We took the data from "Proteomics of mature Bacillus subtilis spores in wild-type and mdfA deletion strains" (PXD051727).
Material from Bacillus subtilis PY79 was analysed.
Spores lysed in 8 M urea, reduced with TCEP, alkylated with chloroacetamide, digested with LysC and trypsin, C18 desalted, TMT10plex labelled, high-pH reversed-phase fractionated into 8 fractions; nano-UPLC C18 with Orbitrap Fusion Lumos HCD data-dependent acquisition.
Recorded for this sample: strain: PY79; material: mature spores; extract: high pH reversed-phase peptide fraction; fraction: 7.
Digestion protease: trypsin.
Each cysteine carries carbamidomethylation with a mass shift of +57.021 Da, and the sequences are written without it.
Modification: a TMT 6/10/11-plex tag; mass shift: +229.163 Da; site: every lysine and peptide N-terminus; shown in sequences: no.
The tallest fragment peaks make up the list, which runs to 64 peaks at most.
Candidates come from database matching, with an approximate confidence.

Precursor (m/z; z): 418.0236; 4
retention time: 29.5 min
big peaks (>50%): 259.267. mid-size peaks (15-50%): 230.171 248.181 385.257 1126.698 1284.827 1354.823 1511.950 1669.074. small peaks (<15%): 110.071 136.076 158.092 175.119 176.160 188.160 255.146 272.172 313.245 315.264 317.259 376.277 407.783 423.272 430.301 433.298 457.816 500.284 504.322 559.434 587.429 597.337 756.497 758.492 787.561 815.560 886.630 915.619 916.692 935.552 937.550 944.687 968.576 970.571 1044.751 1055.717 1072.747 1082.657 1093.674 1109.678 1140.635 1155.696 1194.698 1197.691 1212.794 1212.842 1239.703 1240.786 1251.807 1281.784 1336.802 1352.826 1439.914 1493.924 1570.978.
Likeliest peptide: KKQPDLPR [0.99]
Mods: only the fixed ones
Precursor mass error: -0.1 ppm
Share of listed intensity explained: 34%
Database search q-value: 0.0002
From protein: Branched-chain amino acid permease BcaP (bcaP, O07576)
Protein's organism: Bacillus subtilis
What each peak is: 175.119 [y1] | 272.172 [y2] | 385.257 [y3] | 500.284 [y4] | 597.337 [y5] | 1082.657 [y7] | 587.429 [b1] | 944.687 [b2] | 1072.747 [b3] | 1284.827 [b5] | 158.092 [y1-NH3] | 255.146 [y2-NH3] | 1055.717 [b3-NH3] | 559.434 [a1] | 916.692 [a2] | 1044.751 [a3] | 1669.074 [precursor] | 230.171 [tag ion]